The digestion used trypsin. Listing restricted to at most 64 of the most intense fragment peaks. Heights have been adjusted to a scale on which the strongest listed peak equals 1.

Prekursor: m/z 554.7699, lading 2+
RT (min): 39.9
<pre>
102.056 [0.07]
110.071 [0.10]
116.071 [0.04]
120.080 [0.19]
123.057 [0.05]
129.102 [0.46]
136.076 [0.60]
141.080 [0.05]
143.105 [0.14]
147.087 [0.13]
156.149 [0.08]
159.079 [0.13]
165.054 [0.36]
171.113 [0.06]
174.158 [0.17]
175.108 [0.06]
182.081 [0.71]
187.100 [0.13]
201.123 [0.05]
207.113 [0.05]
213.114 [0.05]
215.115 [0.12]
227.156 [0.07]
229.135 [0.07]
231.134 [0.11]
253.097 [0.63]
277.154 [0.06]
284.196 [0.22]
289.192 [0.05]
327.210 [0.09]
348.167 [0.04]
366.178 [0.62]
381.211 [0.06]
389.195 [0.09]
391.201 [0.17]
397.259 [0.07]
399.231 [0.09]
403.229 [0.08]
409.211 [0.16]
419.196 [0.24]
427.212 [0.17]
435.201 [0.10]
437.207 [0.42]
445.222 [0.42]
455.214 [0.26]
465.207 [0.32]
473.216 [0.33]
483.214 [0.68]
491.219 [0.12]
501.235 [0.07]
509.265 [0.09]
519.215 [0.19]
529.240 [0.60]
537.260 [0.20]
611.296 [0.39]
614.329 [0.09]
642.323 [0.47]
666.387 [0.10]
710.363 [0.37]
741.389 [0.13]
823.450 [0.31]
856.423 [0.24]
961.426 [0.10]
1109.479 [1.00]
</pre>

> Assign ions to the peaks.
y1 at 182.081 | b2 at 253.097 | b3 at 366.178 | b4 at 529.240 | b5 at 642.323 | b6 at 741.389 | b7 at 856.423 | b3-H2O at 348.167 | a5 at 614.329 | immonium H at 110.071 | immonium Y at 136.076

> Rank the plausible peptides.
DHIYIVDAY - 0.99

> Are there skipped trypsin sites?
No, none.

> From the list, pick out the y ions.
y1.